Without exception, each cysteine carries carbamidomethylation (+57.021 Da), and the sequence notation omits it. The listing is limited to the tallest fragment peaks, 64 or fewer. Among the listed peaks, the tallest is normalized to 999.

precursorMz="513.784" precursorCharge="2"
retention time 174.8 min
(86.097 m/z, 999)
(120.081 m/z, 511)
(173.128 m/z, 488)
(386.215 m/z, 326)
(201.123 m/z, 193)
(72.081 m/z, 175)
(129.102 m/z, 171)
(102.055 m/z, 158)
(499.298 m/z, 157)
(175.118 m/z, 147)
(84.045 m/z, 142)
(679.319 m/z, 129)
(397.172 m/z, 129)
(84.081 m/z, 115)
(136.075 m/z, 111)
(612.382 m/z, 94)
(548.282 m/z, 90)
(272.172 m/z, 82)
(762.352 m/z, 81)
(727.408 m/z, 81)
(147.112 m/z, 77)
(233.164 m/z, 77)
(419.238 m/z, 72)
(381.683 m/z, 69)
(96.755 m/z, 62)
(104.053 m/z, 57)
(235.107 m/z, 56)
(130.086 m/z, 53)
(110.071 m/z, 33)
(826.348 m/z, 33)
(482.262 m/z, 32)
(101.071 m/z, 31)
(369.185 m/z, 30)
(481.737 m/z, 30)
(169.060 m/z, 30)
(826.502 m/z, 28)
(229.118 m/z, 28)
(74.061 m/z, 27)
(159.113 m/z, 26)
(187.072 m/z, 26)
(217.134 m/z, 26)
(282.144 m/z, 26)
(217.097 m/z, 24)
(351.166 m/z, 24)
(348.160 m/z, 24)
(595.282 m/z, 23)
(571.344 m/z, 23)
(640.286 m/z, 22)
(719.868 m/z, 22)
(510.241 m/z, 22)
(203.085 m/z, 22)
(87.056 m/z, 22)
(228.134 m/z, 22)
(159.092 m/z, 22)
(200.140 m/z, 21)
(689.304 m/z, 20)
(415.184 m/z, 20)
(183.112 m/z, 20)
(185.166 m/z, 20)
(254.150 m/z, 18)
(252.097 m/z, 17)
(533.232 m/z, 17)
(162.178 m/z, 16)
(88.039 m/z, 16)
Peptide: EGLDIIPNR, 98%
PTMs: none
Elemental formula: C44H75N13O15
Theoretical neutral mass: 1025.5506 Da
Cleavages seen: 6 of 8
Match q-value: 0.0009
Observed mass: 1025.553 Da
Order not fixed by the main ion series: E1-G2, P7-N8
Fragment annotation:
84.045 → E-H2O immonium
86.097 → L/I immonium
87.056 → N immonium
88.039 → D immonium
102.055 → a1
169.060 → b2-H2O
175.118 → y1
187.072 → b2
282.144 → b3-H2O
369.185 → y3-NH3
386.215 → y3
397.172 → b4-H2O
415.184 → b4
499.298 → y4
612.382 → y5
727.408 → y6
Probably mixed in: SLM(+15.99)MEFPR, 2+, precursor 513.74. Ions: b2 201.123, y2 272.172, b3 348.160, y3 419.238, y4 548.282, y5 679.319

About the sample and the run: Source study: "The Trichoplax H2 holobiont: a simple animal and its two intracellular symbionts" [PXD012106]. Organism: Trichoplax sp. H2. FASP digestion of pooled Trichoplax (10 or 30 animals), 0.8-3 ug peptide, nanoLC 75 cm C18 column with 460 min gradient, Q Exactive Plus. The sample: material: whole animals. Digestion protease: trypsin. The method of fragmentation was HCD.